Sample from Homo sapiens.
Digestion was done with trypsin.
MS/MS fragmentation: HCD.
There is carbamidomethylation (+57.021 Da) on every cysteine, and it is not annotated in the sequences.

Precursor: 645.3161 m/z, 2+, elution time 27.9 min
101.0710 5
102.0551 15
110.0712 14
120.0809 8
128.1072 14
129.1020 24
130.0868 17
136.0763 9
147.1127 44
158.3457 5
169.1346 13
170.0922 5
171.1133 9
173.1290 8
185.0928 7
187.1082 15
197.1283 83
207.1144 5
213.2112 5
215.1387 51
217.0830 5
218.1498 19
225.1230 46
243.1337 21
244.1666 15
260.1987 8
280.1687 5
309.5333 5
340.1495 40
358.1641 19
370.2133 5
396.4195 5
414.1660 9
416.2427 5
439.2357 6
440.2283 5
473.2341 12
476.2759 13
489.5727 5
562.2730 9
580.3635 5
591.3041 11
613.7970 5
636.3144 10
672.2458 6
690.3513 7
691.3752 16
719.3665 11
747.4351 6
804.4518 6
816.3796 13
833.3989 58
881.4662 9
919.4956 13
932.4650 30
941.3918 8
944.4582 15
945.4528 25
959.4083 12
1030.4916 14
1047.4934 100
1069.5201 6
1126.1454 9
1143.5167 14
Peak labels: {"147.1127": "y1", "260.1987": "y2", "476.2759": "y4", "591.3041": "y5", "719.3665": "y6", "833.3989": "y7", "932.4650": "y8", "1047.4934": "y9", "243.1337": "b2", "358.1641": "b3", "1143.5167": "b10", "129.1020": "y1-H2O", "130.0868": "y1-NH3", "816.3796": "y7-NH3", "225.1230": "b2-H2O", "340.1495": "b3-H2O", "102.0551": "a1", "215.1387": "a2", "636.3144": "p-H2O²⁺", "217.0830": "internal-SE", "101.0710": "imm(Q)"}
Putative IDs:
1. (+42.01)-SLDVNQDSELK	high, 99%
Precursor mass error: +2.3 ppm | Share of listed intensity explained: 55% | Bonds covered: 8 of 10 | Source protein: Protein S100-A13 (S100A13, Q99584) | Species: Homo sapiens | Measured neutral mass: 1288.618 Da